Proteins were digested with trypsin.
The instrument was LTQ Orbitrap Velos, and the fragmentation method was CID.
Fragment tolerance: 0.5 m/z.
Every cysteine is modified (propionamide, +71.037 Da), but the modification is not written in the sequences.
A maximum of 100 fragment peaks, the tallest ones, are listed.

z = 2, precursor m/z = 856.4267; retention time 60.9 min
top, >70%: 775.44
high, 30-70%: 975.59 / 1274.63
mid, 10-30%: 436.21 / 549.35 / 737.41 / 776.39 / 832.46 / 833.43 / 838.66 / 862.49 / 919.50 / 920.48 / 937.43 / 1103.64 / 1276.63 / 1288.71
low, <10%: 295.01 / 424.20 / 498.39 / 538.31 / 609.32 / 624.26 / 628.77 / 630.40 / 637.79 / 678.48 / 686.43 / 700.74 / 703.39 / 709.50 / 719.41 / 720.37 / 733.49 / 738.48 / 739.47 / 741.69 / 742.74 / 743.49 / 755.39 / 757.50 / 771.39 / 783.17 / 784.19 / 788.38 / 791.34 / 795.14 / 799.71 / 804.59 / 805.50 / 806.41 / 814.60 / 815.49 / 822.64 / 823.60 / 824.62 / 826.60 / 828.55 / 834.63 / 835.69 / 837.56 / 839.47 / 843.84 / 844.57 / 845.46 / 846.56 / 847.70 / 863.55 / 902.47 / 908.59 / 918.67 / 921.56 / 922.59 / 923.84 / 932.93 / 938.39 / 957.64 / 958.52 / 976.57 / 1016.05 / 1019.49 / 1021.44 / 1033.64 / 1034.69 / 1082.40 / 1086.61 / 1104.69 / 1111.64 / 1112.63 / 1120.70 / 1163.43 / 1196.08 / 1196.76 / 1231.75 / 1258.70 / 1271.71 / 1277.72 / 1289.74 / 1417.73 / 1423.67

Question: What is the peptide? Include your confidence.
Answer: FFEGQQLSPEIFNR (prob. 0.99)

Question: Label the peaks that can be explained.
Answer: 424.20: b3 | 436.21: y3 | 549.35: y4 | 609.32: b5 | 678.48: y5 | 709.50: y12++ or a6 | 719.41: b6-H2O | 720.37: b6-NH3 | 737.41: b6 | 738.48: b6 isotope | 757.50: y6-H2O | 775.44: y6 | 776.39: y6 isotope | 832.46: b7-H2O | 833.43: b7-NH3 | 834.63: b7-NH3 isotope | 862.49: y7 | 863.55: y7 isotope | 919.50: b8-H2O | 937.43: b8 | 938.39: b8 isotope | 957.64: y8-H2O | 975.59: y8 | 976.57: y8 isotope | 1086.61: y9-NH3 | 1103.64: y9 | 1104.69: y9 isotope | 1231.75: y10 | 1258.70: b11-H2O | 1271.71: y11-NH3 | 1276.63: b11 | 1277.72: b11 isotope | 1288.71: y11 | 1289.74: y11 isotope | 1417.73: y12 | 1423.67: b12

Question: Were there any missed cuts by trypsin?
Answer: It has none.